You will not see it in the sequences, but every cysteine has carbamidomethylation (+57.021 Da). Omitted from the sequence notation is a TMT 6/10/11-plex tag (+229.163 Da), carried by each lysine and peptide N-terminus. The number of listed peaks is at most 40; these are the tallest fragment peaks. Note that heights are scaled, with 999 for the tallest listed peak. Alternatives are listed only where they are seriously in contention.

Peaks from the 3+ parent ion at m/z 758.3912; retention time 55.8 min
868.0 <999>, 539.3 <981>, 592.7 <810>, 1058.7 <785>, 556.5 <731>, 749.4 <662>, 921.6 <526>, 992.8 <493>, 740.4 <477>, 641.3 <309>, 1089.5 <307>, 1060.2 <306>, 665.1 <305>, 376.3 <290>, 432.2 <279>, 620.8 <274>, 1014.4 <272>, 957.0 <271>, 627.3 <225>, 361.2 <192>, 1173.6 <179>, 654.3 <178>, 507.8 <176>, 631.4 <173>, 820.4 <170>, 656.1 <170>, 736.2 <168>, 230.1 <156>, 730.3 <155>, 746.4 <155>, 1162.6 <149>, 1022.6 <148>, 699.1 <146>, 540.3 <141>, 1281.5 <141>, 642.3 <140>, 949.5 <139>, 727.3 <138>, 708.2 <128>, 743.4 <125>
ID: no reliable match

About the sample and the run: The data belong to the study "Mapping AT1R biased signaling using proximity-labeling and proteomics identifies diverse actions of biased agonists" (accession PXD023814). The sample was taken from Homo sapiens. Sample conditions: material: cells (streptavidin-enriched proximity-labeled proteins); genotype: doxycycline-inducible AT1R-APEX overexpression; extract: biotin-streptavidin enrichment; method: TMT multiplexed labeling, Orbitrap. enzyme=trypsin. Fragmentation by CID. Fragment m/z values are accurate only to about 0.5.